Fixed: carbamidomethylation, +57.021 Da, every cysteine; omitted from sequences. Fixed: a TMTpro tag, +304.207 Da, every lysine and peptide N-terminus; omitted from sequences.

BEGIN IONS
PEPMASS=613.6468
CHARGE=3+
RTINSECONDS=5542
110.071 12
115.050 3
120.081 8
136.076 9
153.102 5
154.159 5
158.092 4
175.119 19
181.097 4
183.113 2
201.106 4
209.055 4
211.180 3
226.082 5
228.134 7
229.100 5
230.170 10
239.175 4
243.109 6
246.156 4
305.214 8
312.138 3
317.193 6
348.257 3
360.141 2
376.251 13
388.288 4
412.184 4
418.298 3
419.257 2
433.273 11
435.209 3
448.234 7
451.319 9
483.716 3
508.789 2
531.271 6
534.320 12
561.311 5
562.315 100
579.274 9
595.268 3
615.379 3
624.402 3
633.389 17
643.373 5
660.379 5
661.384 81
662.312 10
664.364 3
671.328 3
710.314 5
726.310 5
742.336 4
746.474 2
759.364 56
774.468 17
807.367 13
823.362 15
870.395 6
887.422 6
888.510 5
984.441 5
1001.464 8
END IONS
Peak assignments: [(175.12, "y(1)"), (246.16, "y(2)"), (317.19, "y(3)"), (448.23, "y(4)"), (579.27, "y(5)"), (726.31, "y(6)"), (823.36, "y(7)"), (412.18, "y(7)^2"), (376.25, "b(1)"), (433.27, "b(2)"), (562.32, "b(3)"), (661.38, "b(4)"), (774.47, "b(5)"), (888.51, "b(6)"), (158.09, "y(1)-17"), (662.31, "y(6)-64"), (759.36, "y(7)-64"), (887.42, "y(8)-64"), (1001.46, "y(9)-64"), (643.37, "b(4)-18"), (348.26, "a(1)"), (534.32, "a(3)"), (633.39, "a(4)"), (746.47, "a(5)"), (228.13, "internal IN"), (243.11, "internal NQ"), (305.21, "cleaved tag")]
Call: AGEVINQPM(ox)MMAAR (prob. 70%) or AGEVINQPMM(ox)MAAR (prob. 25%)
Positional isomers that this scan does not fully resolve.
Protein's organism: Homo sapiens | Precursor neutral mass: 1837.919 Da

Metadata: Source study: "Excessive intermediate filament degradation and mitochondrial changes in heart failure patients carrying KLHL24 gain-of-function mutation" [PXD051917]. Species: Homo sapiens. The protease used was trypsin. Recorded with HCD fragmentation (instrument: Orbitrap Exploris 480).